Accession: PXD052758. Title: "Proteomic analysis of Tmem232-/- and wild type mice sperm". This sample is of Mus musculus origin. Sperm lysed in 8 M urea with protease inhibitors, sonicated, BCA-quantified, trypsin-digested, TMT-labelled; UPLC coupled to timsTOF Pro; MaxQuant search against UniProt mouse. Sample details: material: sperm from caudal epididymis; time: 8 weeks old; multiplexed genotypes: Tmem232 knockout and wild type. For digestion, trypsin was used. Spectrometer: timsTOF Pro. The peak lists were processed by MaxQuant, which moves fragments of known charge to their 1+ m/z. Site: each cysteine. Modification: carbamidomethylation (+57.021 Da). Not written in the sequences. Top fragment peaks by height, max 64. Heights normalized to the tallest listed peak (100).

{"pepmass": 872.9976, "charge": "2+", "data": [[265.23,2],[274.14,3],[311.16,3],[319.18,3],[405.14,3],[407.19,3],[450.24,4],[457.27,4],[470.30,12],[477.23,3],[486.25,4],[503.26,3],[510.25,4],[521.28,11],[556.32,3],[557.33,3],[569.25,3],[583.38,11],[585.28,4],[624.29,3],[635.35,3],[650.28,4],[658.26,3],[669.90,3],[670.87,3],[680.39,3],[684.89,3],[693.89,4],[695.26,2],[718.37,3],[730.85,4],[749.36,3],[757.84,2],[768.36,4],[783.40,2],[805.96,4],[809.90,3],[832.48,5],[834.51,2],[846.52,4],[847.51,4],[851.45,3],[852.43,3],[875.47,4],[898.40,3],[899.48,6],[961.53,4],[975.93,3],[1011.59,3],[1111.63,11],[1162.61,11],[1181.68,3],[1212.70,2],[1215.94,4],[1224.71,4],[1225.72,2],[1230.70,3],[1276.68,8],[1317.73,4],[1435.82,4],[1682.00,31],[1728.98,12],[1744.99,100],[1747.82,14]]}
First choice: KLDILSNDLVINM(ox)LK, probability 99%
Modifications: oxidation on M13
Elemental formula: C77H137N19O24S
Share of listed intensity explained: 48%
Residues whose order the peaks leave open: K1-I4, S6-N7, L9-V10, M13-K15
Peak annotations: 521.28 is y4 | 846.52 is y7 | 961.53 is y8 | 1162.61 is y10 | 470.30 is b4 | 583.38 is b5 | 899.48 is b8 | 450.24 is b8(2+) | 1111.63 is b10 | 556.32 is b10(2+) | 1224.71 is b11 | 669.90 is b12(2+) | 457.27 is y4-CH4SO | 1011.59 is y9-CH4SO | 1744.99 is precursor